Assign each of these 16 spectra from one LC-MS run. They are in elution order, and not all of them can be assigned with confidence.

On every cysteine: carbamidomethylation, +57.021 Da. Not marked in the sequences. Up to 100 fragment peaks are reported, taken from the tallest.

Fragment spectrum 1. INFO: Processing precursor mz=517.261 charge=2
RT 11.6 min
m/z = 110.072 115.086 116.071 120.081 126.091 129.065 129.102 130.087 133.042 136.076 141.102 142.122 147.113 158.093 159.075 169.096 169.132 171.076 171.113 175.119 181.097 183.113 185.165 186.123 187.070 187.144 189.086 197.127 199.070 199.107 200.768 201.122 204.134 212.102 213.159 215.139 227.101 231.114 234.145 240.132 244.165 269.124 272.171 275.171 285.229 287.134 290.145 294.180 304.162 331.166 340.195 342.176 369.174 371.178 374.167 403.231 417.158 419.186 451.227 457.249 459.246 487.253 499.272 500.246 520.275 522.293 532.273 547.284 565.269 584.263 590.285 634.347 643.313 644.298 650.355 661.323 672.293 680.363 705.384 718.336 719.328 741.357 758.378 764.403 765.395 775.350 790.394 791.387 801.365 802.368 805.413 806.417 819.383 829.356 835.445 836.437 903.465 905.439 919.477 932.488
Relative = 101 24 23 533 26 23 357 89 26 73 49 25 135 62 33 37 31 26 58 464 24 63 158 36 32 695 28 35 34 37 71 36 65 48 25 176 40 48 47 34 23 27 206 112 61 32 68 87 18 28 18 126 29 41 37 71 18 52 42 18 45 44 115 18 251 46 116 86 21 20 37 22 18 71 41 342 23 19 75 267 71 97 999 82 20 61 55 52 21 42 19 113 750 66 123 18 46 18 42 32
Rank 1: TLTGEEVER (confident)
Interpreted peaks:
y_1-NH3+: 158.093
y_1+: 175.119
a_2+: 187.144
b_2-H2O+: 197.127
b_2+: 215.139
y_2-NH3+: 287.134
y_2+: 304.162
y_3+: 403.231
y_4+: 532.273
y_6+: 718.336
y_7+: 819.383

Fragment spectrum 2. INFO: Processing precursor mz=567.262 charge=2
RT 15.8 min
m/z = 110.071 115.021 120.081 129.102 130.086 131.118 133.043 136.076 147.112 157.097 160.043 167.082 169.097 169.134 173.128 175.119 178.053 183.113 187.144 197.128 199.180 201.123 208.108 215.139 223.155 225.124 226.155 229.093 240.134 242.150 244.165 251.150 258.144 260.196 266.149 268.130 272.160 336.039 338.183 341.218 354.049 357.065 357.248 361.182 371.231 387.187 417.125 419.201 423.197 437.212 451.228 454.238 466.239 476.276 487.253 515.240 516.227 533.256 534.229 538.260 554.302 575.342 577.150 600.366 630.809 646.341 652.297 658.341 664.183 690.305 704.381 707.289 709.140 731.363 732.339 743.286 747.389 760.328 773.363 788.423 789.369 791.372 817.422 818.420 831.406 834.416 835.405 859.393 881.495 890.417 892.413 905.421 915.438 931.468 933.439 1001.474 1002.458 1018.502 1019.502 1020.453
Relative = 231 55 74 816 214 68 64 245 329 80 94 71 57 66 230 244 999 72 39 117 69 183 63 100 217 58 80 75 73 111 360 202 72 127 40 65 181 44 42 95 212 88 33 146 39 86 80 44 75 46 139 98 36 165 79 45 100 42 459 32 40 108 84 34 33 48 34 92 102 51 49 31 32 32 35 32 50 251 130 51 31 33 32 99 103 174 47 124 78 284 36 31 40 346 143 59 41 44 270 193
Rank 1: ISCDGEDIPK (probable)
Interpreted peaks:
y_1-H2O+: 129.102
y_1-NH3+: 130.086
C(cam) immonium: 133.043
y_1+: 147.112
a_2+: 173.128
b_2-H2O+: 183.113
b_2+: 201.123
y_2-H2O+: 226.155
y_2+: 244.165
y_3+: 357.248
y_7++: 387.187
y_6+: 658.341
y_7+: 773.363
Another precursor seems to contribute: IQTVDVDGER (2+), giving y_1+ 175.119, b_2+ 242.150, y_3+ 361.182, y_6+ 690.305, y_7+ 789.369, y_8+ 890.417

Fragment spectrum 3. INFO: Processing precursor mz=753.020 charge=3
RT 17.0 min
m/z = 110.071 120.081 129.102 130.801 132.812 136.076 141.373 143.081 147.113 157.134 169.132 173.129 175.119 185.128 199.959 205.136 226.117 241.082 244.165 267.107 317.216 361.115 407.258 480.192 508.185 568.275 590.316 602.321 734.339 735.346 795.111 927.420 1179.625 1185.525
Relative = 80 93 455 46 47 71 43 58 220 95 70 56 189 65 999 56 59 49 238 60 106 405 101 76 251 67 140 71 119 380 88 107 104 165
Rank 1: unassigned

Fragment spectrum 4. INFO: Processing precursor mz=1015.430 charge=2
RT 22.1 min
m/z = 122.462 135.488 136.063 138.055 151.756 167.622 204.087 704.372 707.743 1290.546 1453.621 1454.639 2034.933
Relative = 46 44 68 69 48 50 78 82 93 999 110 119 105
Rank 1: SDSSSIYPDSGDDNVTTNR (possible)
Interpreted peaks:
y_6+: 704.372
y_12+: 1290.546
y_13+: 1453.621

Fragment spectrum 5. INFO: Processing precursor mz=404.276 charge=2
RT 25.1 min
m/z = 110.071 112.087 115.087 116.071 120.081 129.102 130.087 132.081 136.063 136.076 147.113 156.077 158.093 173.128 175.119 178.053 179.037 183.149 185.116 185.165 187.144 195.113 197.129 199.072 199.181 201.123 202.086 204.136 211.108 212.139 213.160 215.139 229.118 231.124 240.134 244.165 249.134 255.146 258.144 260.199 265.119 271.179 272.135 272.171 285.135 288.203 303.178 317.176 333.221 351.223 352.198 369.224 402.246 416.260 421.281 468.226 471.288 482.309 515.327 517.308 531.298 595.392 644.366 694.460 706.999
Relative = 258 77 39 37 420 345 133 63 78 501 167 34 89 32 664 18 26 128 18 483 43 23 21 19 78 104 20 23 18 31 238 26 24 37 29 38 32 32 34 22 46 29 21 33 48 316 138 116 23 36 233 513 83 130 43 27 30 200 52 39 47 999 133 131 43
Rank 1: IVLIPPR (probable)
Interpreted peaks:
R-NH3 immonium: 112.087
y_1-NH3+: 158.093
y_1+: 175.119
a_2+: 185.165
int. PP: 195.113
b_2+: 213.160
y_2-NH3+: 255.146
y_2+: 272.171
y_3-NH3+: 352.198
y_3+: 369.224
int. LIPP: 421.281
y_4+: 482.309
y_5+: 595.392
y_6+: 694.460

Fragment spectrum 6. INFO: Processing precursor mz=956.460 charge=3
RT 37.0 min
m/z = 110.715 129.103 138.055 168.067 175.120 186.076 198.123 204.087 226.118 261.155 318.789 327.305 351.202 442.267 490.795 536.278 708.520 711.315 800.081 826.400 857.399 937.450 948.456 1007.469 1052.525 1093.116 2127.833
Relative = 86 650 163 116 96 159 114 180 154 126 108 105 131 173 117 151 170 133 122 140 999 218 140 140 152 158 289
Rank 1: unidentified

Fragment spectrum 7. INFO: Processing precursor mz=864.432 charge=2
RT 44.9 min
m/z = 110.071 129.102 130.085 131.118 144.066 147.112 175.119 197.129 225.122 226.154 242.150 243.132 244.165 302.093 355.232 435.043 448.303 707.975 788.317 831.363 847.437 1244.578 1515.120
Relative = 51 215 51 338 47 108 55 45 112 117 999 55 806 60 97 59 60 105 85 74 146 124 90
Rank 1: LQIENGMNDQELVPK (probable)
Interpreted peaks:
y_1-H2O+: 129.102
y_1-NH3+: 130.085
y_1+: 147.112
int. VP: 197.129
b_2-NH3+: 225.122
y_2-H2O+: 226.154
b_2+: 242.150
int. IE: 243.132
y_2+: 244.165
b_3+: 355.232

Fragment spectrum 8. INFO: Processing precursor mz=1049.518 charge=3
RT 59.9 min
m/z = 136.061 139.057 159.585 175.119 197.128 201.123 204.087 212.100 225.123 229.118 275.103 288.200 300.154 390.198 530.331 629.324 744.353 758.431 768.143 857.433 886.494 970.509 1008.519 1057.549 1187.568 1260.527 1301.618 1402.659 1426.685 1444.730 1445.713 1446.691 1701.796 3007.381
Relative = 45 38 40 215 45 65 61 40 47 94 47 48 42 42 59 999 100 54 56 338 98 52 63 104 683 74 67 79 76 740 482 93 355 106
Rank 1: no confident match

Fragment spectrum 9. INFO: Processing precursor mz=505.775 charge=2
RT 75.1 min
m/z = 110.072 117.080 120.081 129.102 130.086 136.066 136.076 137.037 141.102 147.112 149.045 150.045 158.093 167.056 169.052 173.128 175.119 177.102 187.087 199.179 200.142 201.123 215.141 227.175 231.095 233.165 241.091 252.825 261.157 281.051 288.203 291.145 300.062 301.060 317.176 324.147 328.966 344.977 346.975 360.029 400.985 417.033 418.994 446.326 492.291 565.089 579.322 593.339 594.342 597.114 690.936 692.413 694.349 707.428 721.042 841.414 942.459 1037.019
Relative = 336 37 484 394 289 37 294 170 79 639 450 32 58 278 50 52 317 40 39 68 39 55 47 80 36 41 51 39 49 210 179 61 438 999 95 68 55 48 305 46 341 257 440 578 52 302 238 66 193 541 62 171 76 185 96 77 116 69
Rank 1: no peptide assigned

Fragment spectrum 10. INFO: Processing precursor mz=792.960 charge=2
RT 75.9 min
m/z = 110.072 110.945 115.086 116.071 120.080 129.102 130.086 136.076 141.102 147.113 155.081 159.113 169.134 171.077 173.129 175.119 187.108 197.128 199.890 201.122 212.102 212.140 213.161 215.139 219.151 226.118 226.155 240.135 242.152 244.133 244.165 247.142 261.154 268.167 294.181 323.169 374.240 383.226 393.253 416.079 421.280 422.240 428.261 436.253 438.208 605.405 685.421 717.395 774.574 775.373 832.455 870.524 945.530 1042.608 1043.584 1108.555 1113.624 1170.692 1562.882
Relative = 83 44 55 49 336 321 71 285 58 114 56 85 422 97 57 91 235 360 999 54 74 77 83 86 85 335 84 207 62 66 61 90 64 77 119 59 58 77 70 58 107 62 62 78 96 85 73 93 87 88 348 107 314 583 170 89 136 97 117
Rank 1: not identified

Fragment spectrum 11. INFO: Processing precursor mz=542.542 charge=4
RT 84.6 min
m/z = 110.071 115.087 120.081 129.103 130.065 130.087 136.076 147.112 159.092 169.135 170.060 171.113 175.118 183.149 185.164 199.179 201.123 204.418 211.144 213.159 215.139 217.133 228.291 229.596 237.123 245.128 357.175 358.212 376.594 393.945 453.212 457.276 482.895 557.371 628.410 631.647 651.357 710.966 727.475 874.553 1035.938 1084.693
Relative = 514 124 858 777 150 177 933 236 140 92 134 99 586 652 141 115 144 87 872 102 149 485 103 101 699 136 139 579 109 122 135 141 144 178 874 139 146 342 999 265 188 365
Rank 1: no confident match

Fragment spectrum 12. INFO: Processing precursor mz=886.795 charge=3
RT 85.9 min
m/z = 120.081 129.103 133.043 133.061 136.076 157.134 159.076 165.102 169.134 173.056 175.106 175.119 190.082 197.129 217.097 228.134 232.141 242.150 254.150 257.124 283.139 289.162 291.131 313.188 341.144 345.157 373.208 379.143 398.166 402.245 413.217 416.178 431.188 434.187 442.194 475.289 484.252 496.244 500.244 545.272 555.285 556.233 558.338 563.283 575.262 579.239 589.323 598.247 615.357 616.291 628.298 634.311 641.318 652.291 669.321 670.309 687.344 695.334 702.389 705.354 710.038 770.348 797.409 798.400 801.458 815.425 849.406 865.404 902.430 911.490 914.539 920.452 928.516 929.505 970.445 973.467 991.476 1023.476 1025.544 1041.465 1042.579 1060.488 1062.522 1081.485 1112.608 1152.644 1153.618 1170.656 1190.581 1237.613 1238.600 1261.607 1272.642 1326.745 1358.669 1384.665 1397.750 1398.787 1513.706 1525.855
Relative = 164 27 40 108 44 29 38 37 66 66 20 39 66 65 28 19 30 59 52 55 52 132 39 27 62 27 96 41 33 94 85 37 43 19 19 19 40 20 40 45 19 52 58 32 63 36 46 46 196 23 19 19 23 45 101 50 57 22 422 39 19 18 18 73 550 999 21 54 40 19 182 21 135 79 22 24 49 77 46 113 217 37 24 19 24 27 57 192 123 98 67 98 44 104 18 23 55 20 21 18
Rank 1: no peptide assigned
A peptide near this m/z would explain some peaks: GTLTPDQGAEAPVFCALLPENTNIK (3+), giving b_2+ 159.076, b_4+ 373.208, y_4+ 475.289, y_7+ 815.425, y_8+ 928.516, b_10+ 970.445, b_13+ 1237.613, b_14+ 1384.665

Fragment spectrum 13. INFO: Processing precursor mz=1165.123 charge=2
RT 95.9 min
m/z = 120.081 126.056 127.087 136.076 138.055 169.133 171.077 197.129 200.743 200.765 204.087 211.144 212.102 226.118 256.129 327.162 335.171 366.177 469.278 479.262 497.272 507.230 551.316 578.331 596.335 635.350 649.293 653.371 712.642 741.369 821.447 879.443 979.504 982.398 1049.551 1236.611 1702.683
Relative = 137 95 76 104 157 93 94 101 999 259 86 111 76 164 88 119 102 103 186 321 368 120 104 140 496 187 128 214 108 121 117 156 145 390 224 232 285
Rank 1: no reliable match

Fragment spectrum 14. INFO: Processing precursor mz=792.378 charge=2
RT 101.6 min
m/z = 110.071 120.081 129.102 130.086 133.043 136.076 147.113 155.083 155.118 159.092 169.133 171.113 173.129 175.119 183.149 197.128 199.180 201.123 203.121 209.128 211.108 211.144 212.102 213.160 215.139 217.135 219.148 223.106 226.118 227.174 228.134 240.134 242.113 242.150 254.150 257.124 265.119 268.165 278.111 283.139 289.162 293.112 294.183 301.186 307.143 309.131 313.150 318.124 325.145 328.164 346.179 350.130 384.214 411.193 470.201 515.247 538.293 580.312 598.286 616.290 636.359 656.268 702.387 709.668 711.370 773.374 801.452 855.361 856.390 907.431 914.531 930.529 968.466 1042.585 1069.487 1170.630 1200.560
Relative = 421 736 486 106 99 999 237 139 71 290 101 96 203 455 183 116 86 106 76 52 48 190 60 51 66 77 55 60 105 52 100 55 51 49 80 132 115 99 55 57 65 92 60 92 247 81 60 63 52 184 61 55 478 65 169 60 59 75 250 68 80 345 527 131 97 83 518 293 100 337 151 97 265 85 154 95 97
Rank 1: none found

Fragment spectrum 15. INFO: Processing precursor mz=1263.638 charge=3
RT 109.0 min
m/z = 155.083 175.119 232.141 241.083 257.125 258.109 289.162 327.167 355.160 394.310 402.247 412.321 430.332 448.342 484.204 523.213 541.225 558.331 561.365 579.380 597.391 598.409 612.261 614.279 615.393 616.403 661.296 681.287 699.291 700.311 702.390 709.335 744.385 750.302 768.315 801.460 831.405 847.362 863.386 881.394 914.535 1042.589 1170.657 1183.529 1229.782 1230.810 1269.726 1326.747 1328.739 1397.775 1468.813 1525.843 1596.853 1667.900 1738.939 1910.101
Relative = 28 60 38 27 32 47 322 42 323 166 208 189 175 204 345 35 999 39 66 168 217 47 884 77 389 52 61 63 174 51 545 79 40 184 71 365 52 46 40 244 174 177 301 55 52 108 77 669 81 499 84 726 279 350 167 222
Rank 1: no peptide assigned

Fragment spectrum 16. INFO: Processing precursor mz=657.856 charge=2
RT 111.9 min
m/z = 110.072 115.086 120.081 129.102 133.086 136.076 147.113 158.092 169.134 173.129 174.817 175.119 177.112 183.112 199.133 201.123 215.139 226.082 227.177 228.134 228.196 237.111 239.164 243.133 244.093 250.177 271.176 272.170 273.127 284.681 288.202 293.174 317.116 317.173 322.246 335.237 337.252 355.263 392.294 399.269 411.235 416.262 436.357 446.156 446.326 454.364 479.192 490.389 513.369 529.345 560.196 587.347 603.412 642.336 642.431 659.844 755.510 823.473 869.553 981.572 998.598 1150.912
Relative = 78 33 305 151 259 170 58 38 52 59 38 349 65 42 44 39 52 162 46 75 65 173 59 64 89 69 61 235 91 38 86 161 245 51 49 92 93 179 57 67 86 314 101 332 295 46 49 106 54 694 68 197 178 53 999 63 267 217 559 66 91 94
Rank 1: no peptide assigned

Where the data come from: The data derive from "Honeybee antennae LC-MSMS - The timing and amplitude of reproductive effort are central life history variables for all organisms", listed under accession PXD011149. Origin (species): Apis mellifera. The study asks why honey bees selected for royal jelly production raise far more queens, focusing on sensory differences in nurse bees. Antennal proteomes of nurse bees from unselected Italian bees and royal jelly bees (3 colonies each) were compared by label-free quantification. Nurse bee antennae homogenized in liquid nitrogen, urea/thiourea/CHAPS lysis, trypsin digestion, high pH reversed-phase fractionation into 7 fractions; nano-LC-MS/MS on Q Exactive HF with EASY-nLC 1200; label-free quantification in PEAKS. Proteins were cut into peptides with trypsin.